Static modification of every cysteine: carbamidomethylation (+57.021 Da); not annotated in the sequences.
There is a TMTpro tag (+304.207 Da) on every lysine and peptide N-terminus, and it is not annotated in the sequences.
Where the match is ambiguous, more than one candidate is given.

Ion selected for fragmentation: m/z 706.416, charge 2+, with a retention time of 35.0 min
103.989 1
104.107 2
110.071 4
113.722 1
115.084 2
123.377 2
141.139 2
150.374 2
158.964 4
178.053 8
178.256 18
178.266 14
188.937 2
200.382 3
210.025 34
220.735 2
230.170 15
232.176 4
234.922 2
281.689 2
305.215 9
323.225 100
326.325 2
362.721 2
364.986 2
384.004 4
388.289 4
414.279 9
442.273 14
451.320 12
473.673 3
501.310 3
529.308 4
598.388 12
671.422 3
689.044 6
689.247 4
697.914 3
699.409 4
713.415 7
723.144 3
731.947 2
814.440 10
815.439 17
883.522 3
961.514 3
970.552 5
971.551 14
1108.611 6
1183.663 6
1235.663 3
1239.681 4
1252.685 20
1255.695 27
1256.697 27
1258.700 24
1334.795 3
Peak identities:
  442.27 b1
  598.39 y2
  451.32 y1
  814.44 b5
  414.28 a1
  305.22 cleaved tag
  713.42 y3
  970.55 y6
  699.41 b4
  529.31 b2
  110.07 immonium H
  883.52 y5
  961.51 b6
  501.31 a2
Hits:
#1 HSGIDFK [0.99]
Mods: only the fixed ones | Formula: C52[13C]14H104N12[15N]4O17 | Monoisotopic mass: 1410.8116 Da | Explained intensity: 19%

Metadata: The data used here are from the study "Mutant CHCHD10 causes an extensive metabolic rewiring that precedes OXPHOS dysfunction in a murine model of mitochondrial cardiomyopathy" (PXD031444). Organism: Mus musculus. Sample conditions: material: heart. Peptides were generated by digestion with trypsin. Instrument and fragmentation method: Orbitrap Fusion Lumos, HCD.